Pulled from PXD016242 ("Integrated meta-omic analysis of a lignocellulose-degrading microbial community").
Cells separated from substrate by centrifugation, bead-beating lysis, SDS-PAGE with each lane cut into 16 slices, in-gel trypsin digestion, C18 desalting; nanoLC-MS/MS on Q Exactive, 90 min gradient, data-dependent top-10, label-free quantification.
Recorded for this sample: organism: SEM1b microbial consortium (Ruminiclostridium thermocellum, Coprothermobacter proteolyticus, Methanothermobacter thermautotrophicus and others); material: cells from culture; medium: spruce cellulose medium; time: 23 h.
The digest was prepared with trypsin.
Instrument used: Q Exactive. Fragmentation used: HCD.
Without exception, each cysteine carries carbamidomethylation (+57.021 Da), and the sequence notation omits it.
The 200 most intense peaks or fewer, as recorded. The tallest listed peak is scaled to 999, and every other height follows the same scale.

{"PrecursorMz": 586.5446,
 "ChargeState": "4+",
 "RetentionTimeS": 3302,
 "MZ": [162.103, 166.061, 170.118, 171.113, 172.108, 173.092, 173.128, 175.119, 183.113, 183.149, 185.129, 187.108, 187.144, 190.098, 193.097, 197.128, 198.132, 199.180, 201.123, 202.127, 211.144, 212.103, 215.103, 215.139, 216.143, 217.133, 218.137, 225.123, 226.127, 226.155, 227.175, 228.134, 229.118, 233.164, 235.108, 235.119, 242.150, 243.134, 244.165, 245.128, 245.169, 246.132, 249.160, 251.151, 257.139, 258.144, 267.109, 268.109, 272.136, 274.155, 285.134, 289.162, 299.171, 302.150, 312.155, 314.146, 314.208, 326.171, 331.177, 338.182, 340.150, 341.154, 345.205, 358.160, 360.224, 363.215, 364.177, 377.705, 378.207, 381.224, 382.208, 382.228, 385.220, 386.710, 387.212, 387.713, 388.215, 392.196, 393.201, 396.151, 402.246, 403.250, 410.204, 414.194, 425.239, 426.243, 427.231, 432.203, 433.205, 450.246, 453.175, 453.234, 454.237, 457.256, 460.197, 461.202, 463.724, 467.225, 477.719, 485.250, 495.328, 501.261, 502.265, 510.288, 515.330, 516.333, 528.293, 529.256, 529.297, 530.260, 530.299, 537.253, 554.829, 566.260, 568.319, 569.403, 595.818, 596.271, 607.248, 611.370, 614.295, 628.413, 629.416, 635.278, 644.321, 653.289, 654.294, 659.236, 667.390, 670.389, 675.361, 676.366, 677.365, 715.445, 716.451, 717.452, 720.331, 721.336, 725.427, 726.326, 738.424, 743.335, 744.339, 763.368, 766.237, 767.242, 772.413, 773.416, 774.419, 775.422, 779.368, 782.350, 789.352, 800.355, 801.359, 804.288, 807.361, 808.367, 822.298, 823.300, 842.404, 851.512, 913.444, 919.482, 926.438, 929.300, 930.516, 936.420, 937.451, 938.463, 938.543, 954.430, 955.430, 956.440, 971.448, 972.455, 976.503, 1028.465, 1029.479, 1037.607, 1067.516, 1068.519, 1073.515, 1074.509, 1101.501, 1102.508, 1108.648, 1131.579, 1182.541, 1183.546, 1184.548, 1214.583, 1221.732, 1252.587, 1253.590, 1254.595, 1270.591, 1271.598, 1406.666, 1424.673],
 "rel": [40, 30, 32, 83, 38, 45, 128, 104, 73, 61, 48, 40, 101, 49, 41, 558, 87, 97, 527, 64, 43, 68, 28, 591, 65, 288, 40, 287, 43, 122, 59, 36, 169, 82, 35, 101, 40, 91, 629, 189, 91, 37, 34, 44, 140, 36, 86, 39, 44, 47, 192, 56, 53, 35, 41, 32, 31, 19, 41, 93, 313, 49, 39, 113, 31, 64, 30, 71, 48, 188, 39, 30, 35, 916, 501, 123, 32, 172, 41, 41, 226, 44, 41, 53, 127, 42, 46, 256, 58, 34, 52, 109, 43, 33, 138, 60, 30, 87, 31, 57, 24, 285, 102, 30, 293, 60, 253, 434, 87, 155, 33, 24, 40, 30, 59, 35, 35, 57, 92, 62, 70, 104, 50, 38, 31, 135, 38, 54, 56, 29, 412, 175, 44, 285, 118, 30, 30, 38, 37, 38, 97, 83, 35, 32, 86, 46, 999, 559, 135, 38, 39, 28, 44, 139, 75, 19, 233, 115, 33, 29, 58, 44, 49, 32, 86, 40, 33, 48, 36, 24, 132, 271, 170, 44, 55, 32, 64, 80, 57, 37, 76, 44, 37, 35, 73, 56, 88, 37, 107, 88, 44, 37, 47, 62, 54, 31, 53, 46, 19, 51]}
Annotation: 244.165 y2, 381.224 y3, 528.293 y4, 675.361 y5, 338.182 y5++, 772.413 y6, 386.710 y6++, 919.482 y7, 976.503 y8, 326.171 y8+++, 763.368 y13++, 243.134 b2, 358.160 b3, 1270.591 b11, 1424.673 b13, 226.155 y2-H2O, 363.215 y3-H2O, 225.123 b2-H2O, 340.150 b3-H2O, 453.234 b4-H2O, 1252.587 b11-H2O, 1406.666 b13-H2O, 215.139 a2, 212.103 int GPG, 302.150 int PGF, 392.196 int FPF, 396.151 int HEE, 432.203 int FFH, 453.175 int HEEG, 467.225 int SIHE, 485.250 int FSIH, 529.256 int PFFH, 216.143 a2 isotope, 226.127 b2-H2O isotope, 245.169 y2 isotope, 341.154 b3-H2O isotope, 382.228 y3 isotope, 387.212 y6++ isotope, 387.713 y6++ 2nd isotope, 388.215 y6++ 3rd isotope, 393.201 int FPF isotope, 433.205 int FFH isotope, 454.237 b4-H2O isotope, 529.297 y4 isotope, 530.260 int PFFH isotope, 530.299 y4 2nd isotope, 676.366 y5 isotope, 677.365 y5 2nd isotope, 773.416 y6 isotope, 774.419 y6 2nd isotope, 775.422 y6 3rd isotope, 1253.590 b11-H2O isotope, 1254.595 b11-H2O 2nd isotope, 1271.598 b11 isotope
Possible peptides:
- ELDLFSIHEEGPGFPFFHPK (prob. 0.99)
Modified residues: none
Monoisotopic mass: 2342.1372 Da
Precursor error: +5.2 ppm
Share of listed intensity explained: 45%
Cleavages seen: 11 of 19
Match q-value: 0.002
Measured neutral mass: 2342.149 Da
Residues the ladder does not order: E1-L2, L4-I7, H8-G11, P19-K20